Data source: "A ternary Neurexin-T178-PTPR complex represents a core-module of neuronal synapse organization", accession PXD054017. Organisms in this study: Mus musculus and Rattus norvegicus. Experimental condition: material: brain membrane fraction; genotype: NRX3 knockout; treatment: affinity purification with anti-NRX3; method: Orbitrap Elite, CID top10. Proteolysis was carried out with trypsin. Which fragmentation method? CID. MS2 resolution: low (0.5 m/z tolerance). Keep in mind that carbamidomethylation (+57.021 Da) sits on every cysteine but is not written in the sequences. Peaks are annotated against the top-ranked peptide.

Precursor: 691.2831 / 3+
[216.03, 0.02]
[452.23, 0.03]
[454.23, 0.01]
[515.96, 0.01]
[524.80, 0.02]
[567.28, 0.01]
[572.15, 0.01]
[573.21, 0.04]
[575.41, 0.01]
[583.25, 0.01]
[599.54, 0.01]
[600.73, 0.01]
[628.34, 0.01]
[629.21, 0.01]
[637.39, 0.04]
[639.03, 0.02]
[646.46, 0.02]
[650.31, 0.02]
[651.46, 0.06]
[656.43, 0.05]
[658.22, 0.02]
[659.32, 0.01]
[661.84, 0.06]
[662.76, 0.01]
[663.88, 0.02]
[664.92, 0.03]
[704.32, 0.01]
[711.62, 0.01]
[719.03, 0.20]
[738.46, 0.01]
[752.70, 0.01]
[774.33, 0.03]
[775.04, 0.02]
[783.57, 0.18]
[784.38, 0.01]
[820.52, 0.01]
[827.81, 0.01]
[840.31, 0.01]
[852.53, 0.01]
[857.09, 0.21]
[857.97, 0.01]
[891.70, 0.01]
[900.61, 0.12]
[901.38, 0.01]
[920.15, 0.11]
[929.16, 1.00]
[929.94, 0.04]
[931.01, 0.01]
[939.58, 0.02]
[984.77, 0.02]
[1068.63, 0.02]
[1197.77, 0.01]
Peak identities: 216.03 = b2, 452.23 = y4, 573.21 = y10^2, 637.39 = y11^2, 656.43 = y17-18^3, 719.03 = y12^2, 774.33 = y13-18^2, 783.57 = y13^2, 857.09 = y14^2, 900.61 = y15^2, 920.15 = y16-18^2, 929.16 = y16^2
Call: SQGSFEYQD[Dehydrated]TQDHDYGGR (low, 50%); SQGSFEYQDT[Dehydrated]QDHDYGGR (very low, 35%); anything else (very low, 15%)
The fragments leave the site open.
Observed mass: 2070.827 Da